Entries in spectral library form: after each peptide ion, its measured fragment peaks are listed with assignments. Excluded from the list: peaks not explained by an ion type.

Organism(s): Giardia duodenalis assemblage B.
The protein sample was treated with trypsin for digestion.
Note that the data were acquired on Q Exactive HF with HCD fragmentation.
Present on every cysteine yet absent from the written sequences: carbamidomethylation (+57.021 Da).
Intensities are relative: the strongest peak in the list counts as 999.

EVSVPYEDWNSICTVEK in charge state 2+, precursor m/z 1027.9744
147.11 93 y1
159.09 45 W immonium
159.11 101 int VS-CO
187.11 68 int VS
201.12 322 a2
211.11 176 b2-H2O
229.12 343 b2
233.13 259 int PY-CO
258.15 85 y2-H2O
261.12 179 int PY
276.16 117 y2
298.14 861 b3-H2O
316.15 404 b3
390.16 199 int PYE
397.21 259 b4-H2O
476.27 86 y4
505.19 214 int PYED
636.30 241 y5
749.38 116 y6
820.87 520 y13^2
836.42 199 y7
950.46 165 y8
1136.54 210 y9
1251.56 225 y10
1380.62 167 y11
1543.67 122 y12
1640.72 999 y13
Estimated confidence: near certain